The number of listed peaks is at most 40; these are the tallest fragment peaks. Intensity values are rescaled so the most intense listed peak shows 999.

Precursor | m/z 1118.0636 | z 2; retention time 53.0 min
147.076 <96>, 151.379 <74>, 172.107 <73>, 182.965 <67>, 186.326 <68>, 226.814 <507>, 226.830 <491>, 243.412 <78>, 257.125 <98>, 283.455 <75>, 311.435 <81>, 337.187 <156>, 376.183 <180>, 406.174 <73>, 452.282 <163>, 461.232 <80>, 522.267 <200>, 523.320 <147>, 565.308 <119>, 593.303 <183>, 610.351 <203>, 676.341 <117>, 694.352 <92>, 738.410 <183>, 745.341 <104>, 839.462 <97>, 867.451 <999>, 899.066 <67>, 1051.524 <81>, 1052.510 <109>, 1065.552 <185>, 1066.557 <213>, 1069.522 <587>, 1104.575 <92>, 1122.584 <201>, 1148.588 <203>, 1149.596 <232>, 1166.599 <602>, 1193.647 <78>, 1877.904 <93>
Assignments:
y1 147.076
y3-H2O 257.125
int. PPAA 337.187
y4 376.183
b1 452.282
int. PPAAGQ 522.267
b2 523.320
b3 610.351
b4 738.410
a5 839.462
b5 867.451
y12-H2O 1051.524
b7 1065.552
b7 13C 1066.557
y12 1069.522
b8-H2O 1148.588
b8-H2O 13C 1149.596
b8 1166.599
Interpretation: (+304.21)-FASQEPTTPPAAGQATTGAQ
P(correct): 90%
PTMs: a TMTpro tag on the N-terminus
Elemental formula: C90[13C]7H152N24[15N]2O34
Monoisotopic mass: 2234.1140 Da
Error: -0.6 ppm
Bond coverage: 9 of 19
Protein match: Lipoprotein (Bd0415, Q6MQP5)
Location: 337-356
Organism: Bdellovibrio bacteriovorus
Observed mass: 2234.113 Da
Residues whose order the peaks leave open: P6-T7, P9-T16, T17-A19

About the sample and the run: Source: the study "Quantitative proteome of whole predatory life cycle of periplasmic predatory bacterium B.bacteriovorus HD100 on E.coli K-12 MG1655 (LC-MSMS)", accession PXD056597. The sample analysed here came from Bdellovibrio bacteriovorus HD100. Sample conditions: strain: HD100 and K-12 MG1655; material: cell pellet; genotype: wild type; medium: Ca/HEPES buffer. Peptides were produced with trypsin as the protease. Instrument for these spectra: Orbitrap Fusion Lumos.